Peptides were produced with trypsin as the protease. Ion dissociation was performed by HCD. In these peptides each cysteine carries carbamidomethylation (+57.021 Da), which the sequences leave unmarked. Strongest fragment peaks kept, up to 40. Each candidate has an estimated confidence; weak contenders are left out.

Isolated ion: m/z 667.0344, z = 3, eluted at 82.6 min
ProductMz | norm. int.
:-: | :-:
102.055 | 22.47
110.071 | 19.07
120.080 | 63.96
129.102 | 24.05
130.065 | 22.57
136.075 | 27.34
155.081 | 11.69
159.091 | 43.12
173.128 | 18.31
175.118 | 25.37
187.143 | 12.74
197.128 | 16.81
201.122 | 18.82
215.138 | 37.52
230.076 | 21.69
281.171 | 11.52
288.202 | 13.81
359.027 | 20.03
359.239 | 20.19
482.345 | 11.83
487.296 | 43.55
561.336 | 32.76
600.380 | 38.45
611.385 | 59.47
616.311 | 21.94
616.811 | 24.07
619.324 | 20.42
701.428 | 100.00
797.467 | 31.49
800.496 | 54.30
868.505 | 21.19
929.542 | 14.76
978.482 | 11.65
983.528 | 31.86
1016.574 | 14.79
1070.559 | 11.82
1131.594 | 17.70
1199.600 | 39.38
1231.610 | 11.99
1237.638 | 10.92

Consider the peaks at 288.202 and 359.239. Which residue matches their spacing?
Gap: 71.037 | Match: alanine (A) | Residue mass: 71.037

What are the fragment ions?
175.118 y1 +R; 288.202 y2 +L; 359.239 y3 +A; 487.296 y4 +Q; 600.380 y5 +L; 701.428 y6 +T; 800.496 y7 +V; 929.542 y8 +E; 1016.574 y9 +S; 1131.594 y10 +D; 482.345 b4; 611.385 b5 +E; 797.467 b6 +W; 868.505 b7 +A; 983.528 b8 +D; 1070.559 b9 +S; 1199.600 b10 +E; 173.128 int(VT-CO); 187.143 int(TL-CO); 197.128 int(TL-H2O); 201.122 int(VT); 215.138 int(TL); 102.055 imm E; 159.091 imm W

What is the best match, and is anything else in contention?
RLVLEWADSEVTLQALR - 0.99

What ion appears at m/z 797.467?
m/z 797.467 is identified as b6, representing the first 6 residues (RLVLEW), charge 1+.